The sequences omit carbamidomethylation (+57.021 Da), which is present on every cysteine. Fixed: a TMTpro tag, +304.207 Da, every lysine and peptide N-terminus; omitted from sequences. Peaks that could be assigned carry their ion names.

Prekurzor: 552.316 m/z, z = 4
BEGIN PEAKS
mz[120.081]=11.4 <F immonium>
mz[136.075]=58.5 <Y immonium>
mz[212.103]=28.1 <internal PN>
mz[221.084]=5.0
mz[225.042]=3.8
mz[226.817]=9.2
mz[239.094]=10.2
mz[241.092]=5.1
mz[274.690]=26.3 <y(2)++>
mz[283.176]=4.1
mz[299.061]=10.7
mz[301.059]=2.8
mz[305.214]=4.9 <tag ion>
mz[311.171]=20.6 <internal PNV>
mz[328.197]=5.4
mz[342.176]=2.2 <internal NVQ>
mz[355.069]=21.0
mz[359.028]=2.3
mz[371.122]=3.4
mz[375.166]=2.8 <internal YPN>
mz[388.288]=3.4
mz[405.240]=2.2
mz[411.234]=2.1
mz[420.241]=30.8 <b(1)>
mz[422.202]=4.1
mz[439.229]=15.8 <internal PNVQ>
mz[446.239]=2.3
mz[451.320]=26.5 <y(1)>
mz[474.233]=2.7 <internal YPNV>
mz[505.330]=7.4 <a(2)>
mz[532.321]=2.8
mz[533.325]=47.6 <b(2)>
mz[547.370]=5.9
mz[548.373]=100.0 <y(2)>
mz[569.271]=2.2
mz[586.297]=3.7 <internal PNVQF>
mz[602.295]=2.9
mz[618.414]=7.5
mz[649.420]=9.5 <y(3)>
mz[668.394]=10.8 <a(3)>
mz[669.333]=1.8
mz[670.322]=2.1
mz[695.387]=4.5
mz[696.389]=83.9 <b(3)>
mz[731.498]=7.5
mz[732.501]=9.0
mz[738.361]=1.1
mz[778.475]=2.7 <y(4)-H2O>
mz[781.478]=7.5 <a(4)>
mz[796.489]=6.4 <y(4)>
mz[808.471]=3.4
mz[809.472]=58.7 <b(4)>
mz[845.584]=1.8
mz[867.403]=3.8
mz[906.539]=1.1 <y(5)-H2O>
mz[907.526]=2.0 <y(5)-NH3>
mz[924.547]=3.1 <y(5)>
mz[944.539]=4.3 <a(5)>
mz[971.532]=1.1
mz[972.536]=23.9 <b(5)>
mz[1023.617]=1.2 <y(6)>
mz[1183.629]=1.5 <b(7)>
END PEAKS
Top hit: DIYLYPNVQFTPK - 99%
Mods: only the fixed ones
Molecular formula: C93[13C]14H162N18[15N]4O27
From protein: Uncharacterized protein (Bd3000, Q6MIZ4)
Position in protein: 307-319
Organism: Bdellovibrio bacteriovorus
Precursor neutral mass: 2205.235 Da
Order not shown by the fragments: P6-N7

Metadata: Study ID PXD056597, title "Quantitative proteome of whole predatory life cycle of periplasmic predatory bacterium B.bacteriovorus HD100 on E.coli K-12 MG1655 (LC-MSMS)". The specimen is from Bdellovibrio bacteriovorus HD100. Recorded for this sample: strain: HD100 and K-12 MG1655; material: cell pellet; genotype: wild type; medium: Ca/HEPES buffer. Enzyme: trypsin. Instrument of acquisition: Orbitrap Fusion Lumos.